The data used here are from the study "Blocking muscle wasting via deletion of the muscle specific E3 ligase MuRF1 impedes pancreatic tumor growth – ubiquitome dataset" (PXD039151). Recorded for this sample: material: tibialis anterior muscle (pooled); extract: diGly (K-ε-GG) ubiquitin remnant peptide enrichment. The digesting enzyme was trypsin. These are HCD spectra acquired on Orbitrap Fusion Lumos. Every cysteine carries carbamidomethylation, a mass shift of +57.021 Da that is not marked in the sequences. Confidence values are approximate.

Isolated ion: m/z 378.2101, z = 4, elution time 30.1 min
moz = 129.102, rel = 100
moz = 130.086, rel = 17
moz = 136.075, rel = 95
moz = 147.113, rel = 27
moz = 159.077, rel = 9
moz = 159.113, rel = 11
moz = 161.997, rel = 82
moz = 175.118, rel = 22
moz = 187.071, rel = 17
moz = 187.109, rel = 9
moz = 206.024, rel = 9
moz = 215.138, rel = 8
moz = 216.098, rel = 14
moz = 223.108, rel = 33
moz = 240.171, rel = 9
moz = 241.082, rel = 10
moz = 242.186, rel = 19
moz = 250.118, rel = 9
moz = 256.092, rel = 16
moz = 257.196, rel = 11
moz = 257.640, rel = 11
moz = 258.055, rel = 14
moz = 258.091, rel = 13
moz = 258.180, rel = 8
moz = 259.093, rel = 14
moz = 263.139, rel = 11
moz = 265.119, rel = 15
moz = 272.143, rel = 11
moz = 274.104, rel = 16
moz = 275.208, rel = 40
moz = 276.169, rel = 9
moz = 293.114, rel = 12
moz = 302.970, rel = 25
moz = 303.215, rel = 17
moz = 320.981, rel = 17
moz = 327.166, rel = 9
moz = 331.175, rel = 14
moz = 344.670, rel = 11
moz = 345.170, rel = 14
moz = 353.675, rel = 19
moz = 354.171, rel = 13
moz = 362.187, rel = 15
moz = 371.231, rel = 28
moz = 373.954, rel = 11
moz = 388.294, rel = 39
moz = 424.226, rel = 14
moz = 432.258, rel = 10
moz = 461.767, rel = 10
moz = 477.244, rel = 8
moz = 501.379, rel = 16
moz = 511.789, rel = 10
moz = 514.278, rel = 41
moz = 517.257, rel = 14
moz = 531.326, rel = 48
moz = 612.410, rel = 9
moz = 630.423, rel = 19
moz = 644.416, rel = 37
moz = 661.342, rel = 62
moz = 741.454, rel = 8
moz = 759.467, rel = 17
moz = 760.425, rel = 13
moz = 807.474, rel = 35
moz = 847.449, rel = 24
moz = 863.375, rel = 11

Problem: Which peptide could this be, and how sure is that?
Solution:
  KKDESYEELLKK: 99%

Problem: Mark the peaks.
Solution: 129.102 = b2(2+), 130.086 = y1-NH3, 136.075 = imm Y, 147.113 = y1, 240.171 = b2-NH3, 257.196 = b2, 258.180 = y2-NH3, 275.208 = y2, 371.231 = y6-H2O(2+), 373.954 = precursor-NH3(4+), 388.294 = y3, 461.767 = y7(2+), 501.379 = y4, 612.410 = y5-H2O, 630.423 = y5, 741.454 = y6-H2O, 759.467 = y6, 863.375 = b7-NH3

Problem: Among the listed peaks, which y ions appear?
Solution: y1, y2, y3, y4, y5, y6 and y7.